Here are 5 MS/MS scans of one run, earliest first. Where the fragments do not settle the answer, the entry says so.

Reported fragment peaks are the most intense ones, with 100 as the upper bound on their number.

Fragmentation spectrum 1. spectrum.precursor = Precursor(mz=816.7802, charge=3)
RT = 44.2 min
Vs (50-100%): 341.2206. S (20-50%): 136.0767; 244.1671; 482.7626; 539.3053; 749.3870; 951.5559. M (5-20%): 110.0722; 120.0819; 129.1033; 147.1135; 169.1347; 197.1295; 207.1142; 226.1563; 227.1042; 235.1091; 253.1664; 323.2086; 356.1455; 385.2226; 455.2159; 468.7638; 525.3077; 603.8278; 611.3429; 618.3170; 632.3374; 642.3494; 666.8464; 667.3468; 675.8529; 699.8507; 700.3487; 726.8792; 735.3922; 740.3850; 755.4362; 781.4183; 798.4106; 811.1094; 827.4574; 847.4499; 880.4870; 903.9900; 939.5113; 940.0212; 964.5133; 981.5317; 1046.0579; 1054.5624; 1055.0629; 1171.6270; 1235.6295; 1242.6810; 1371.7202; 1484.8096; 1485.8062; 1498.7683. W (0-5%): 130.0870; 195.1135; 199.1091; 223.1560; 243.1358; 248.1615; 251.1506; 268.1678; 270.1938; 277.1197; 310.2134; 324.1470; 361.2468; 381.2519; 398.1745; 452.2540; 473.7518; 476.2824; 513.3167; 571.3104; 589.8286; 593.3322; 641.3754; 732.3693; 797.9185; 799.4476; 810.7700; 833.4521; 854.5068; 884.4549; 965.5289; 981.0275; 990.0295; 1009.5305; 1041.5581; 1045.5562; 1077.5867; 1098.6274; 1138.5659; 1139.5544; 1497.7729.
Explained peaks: 110.0722 immonium H, 120.0819 immonium F, 129.1033 y1-H2O+, 130.0870 y1-NH3+, 147.1135 y1+, 169.1347 internal PV-CO, 195.1135 internal PP, 197.1295 internal PV, 199.1091 internal EP-CO, 207.1142 internal SF-CO, 223.1560 internal HL-CO, 226.1563 y2-H2O+, 227.1042 internal EP, 235.1091 internal SF, 243.1358 internal LE, 244.1671 y2+, 251.1506 internal HL, 253.1664 b2-NH3+, 270.1938 b2+, 310.2134 internal PVL, 323.2086 y3-H2O+, 324.1470 internal WH, 341.2206 y3+, 381.2519 internal PVLA, 385.2226 b3+, 452.2540 y4-H2O+, 473.7518 b7-H2O++, 476.2824 y9++, 482.7626 b7++, 513.3167 b4+, 539.3053 b8++, 571.3104 y5+, 593.3322 y11++, 603.8278 b9++, 611.3429 internal PVLATE, 632.3374 b10++, 641.3754 b5+, 642.3494 y6+, 666.8464 b11-H2O++, 667.3468 b11-NH3++, 675.8529 b11++, 740.3850 b12-H2O++, 749.3870 b12++, 755.4362 y7+, 797.9185 b13++, 810.7700 precursor-H2O+++, 811.1094 precursor-NH3+++, 827.4574 b6+, 847.4499 b14++, 854.5068 y8+, 903.9900 b15++, 939.5113 b16++, 940.0212 b16++ M+1, 951.5559 y9+, 964.5133 b7+, 981.0275 b17-H2O++, 981.5317 b17-NH3++, 990.0295 b17++, 1045.5562 b18-H2O++, 1046.0579 b18-H2O++ M+1, 1054.5624 b18++, 1055.0629 b18++ M+1, 1098.6274 y10+, 1242.6810 y12+, 1371.7202 y13+, 1484.8096 y14+, 1485.8062 y14+ M+1, 1497.7729 b12+, 1498.7683 b12+ M+1
Candidate peptides:
#1 LRDKQWHLEGSFPVLATEPPK (confidence 99%)

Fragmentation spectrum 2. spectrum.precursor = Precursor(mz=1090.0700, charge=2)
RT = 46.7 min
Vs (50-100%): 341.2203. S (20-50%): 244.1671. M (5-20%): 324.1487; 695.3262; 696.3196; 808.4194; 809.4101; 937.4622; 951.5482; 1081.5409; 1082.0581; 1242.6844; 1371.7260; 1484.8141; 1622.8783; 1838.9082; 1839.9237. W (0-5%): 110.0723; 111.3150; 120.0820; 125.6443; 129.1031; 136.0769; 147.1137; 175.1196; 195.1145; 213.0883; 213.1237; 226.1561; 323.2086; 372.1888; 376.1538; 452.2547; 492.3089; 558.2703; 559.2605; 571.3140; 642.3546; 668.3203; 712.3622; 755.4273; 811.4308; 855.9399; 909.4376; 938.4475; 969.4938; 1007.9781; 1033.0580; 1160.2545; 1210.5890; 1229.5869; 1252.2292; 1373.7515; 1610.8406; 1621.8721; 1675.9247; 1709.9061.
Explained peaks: 110.0723 immonium H, 120.0820 immonium F, 129.1031 y1-H2O+, 147.1137 y1+, 195.1145 internal PP, 226.1561 y2-H2O+, 244.1671 y2+, 323.2086 y3-H2O+, 324.1487 internal WH, 341.2203 y3+, 372.1888 b3+, 452.2547 y4-H2O+, 558.2703 b4+, 571.3140 y5+, 642.3546 y6+, 695.3262 b5+, 755.4273 y7+, 808.4194 b6+, 811.4308 y15++, 937.4622 b7+, 951.5482 y9+, 1081.5409 precursor-NH3++, 1210.5890 b10-H2O+, 1242.6844 y12+, 1371.7260 y13+, 1484.8141 y14+, 1621.8721 y15+, 1709.9061 b15+, 1838.9082 b16+, 1839.9237 b16+ M+1
Candidate peptides:
#1 DKQWHLEGSFPVLATEPPK (confidence 99%)

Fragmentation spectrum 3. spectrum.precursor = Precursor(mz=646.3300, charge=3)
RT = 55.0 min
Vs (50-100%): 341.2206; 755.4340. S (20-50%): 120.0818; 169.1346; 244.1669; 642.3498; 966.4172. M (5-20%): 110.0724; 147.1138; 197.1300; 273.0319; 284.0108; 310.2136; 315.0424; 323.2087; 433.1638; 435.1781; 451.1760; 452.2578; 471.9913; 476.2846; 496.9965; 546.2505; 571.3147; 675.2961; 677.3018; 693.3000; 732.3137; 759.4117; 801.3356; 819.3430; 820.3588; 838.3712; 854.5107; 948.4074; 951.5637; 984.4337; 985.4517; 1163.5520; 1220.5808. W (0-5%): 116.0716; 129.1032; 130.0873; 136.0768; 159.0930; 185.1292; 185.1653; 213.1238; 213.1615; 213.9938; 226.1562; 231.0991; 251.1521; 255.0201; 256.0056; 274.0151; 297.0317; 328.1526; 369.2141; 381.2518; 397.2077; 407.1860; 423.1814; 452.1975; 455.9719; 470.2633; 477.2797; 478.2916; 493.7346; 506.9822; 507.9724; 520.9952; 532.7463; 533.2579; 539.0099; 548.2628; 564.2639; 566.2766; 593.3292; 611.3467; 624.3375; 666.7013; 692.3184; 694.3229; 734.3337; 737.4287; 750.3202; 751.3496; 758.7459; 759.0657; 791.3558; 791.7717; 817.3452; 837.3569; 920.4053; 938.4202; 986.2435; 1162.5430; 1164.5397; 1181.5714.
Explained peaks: 110.0724 immonium H, 120.0818 immonium F, 129.1032 y1-H2O+, 130.0873 y1-NH3+, 147.1138 y1+, 159.0930 immonium W, 169.1346 internal PV-CO, 185.1292 internal LA, 185.1653 internal VL-CO, 197.1300 internal PV, 213.1615 internal VL, 226.1562 y2-H2O+, 231.0991 internal TE, 244.1669 y2+, 251.1521 internal HL, 310.2136 internal PVL, 323.2087 y3-H2O+, 328.1526 internal TEP, 341.2206 y3+, 369.2141 y7-H2O++, 381.2518 internal PVLA, 435.1781 b3-NH3+, 452.1975 b3+, 452.2578 y4-H2O+, 470.2633 y4+, 476.2846 y9++, 532.7463 b9-H2O++, 548.2628 b4-NH3+, 566.2766 internal WHLE, 571.3147 y5+, 593.3292 y11++, 611.3467 internal PVLATE, 624.3375 y6-H2O+, 642.3498 y6+, 677.3018 b5-NH3+, 694.3229 b5+, 734.3337 b6-NH3+, 737.4287 y7-H2O+, 751.3496 b6+, 755.4340 y7+, 820.3588 b7-H2O+, 838.3712 b7+, 854.5107 y8+, 951.5637 y9+, 985.4517 b8+, 1163.5520 b10-H2O+, 1164.5397 b10-NH3+, 1181.5714 b10+
Candidate peptides:
#1 QWHLEGSFPVLATEPPK picked at isotope +1 (confidence 55%)
#2 Q[Deamidated]WHLEGSFPVLATEPPK (confidence 35%)

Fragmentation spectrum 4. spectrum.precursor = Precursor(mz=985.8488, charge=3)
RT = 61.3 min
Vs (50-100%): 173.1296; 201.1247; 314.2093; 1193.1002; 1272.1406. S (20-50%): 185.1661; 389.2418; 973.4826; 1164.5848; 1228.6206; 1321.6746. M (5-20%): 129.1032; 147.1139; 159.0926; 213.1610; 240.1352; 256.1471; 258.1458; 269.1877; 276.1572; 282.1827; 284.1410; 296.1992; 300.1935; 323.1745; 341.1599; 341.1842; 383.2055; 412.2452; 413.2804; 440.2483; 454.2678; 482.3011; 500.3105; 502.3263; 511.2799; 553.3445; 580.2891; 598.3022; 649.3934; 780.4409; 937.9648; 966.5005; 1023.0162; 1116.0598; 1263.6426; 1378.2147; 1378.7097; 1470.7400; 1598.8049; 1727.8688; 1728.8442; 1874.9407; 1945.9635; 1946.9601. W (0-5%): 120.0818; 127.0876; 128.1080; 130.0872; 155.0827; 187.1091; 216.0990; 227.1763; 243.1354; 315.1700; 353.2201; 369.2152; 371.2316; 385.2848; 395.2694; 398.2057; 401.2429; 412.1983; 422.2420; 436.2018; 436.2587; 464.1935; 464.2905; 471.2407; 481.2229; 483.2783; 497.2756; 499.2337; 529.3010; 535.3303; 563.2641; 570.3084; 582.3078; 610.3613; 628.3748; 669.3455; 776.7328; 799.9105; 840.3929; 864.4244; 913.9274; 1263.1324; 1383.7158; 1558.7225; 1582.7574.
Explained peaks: 120.0818 immonium F, 127.0876 internal GP-CO, 129.1032 y1-H2O+, 130.0872 y1-NH3+, 147.1139 y1+, 155.0827 internal GP, 159.0926 immonium W, 173.1296 a2+, 185.1661 internal IV-CO, 187.1091 internal VS, 201.1247 b2+, 213.1610 internal IV, 216.0990 internal QS, 227.1763 internal II, 243.1354 internal LE, 256.1471 internal PW-CO, 258.1458 y2-H2O+, 276.1572 y2+, 282.1827 internal IVS-H2O, 284.1410 internal PW, 296.1992 b3-H2O+, 300.1935 internal IVS, 314.2093 b3+, 315.1700 internal VSAG, 371.2316 y3-H2O+, 385.2848 a4+, 389.2418 y3+, 395.2694 b4-H2O+, 412.1983 internal AGPW, 413.2804 b4+, 482.3011 b5-H2O+, 500.3105 b5+, 502.3263 y4+, 553.3445 b6-H2O+, 610.3613 b7-H2O+, 628.3748 b7+, 649.3934 y5+, 780.4409 y6+, 799.9105 y13++, 864.4244 y14++, 937.9648 y15++, 966.5005 y8+, 973.4826 y16++, 1023.0162 y17++, 1116.0598 y18++, 1164.5848 y19++, 1193.1002 y20++, 1228.6206 y21++, 1263.1324 y22-H2O++, 1263.6426 y22-H2O++ M+1, 1272.1406 y22++, 1321.6746 y23++, 1378.2147 y24++, 1378.7097 y24++ M+1, 1383.7158 y11+, 1470.7400 y12+, 1598.8049 y13+, 1727.8688 y14+, 1874.9407 y15+, 1945.9635 y16+, 1946.9601 y16+ M+1
Candidate peptides:
#1 SIIVSAGPWVAFEQSNFRGEMFILEK (confidence 99%)

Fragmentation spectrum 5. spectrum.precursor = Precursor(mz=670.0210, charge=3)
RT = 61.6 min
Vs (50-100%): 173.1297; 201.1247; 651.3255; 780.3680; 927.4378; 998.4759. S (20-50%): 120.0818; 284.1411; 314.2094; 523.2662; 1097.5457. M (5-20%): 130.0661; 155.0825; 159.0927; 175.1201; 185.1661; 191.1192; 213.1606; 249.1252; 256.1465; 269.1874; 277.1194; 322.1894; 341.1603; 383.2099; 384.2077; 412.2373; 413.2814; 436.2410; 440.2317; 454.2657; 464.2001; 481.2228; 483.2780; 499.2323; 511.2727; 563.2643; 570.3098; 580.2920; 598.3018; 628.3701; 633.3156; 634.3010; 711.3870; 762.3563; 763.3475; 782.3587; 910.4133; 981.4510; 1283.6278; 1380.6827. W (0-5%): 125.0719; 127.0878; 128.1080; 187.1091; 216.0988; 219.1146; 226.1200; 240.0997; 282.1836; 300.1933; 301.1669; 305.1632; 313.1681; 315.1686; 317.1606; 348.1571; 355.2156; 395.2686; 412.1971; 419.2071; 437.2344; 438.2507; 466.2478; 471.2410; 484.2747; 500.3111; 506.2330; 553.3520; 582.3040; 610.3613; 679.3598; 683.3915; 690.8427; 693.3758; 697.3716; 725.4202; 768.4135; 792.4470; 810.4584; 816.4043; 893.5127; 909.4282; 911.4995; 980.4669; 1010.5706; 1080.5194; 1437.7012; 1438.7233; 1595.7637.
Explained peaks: 120.0818 immonium F, 127.0878 internal GP-CO, 155.0825 internal GP, 159.0927 immonium W, 173.1297 a2+, 175.1201 y1+, 185.1661 internal IV-CO, 187.1091 internal VS, 191.1192 internal AF-CO, 201.1247 b2+, 213.1606 internal IV, 216.0988 internal QS, 219.1146 internal AF, 226.1200 internal AGP, 249.1252 internal FE-CO, 256.1465 internal PW-CO, 277.1194 internal FE, 282.1836 internal IVS-H2O, 284.1411 internal PW, 300.1933 internal IVS, 305.1632 y2-NH3+, 314.2094 b3+, 315.1686 internal VSAG, 317.1606 y5-H2O++, 322.1894 y2+, 341.1603 internal GPW, 348.1571 internal AFE, 383.2099 internal PWV, 395.2686 b4-H2O+, 412.1971 internal AGPW, 413.2814 b4+, 419.2071 y3-NH3+, 440.2317 internal GPWV, 500.3111 b5+, 523.2662 y4+, 610.3613 b7-H2O+, 628.3701 b7+, 633.3156 y5-H2O+, 634.3010 y5-NH3+, 651.3255 y5+, 690.8427 y11++, 725.4202 b8+, 762.3563 y6-H2O+, 763.3475 y6-NH3+, 780.3680 y6+, 909.4282 y7-H2O+, 910.4133 y7-NH3+, 911.4995 b9+, 927.4378 y7+, 980.4669 y8-H2O+, 981.4510 y8-NH3+, 998.4759 y8+, 1010.5706 b10+, 1080.5194 y9-NH3+, 1097.5457 y9+, 1283.6278 y10+, 1380.6827 y11+, 1437.7012 y12+, 1595.7637 y14+
Candidate peptides:
#1 SIIVSAGPWVAFEQSNFR (confidence 99%)

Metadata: The biological source of the sample is Homo sapiens. The digesting enzyme was trypsin. Dissociation method: HCD.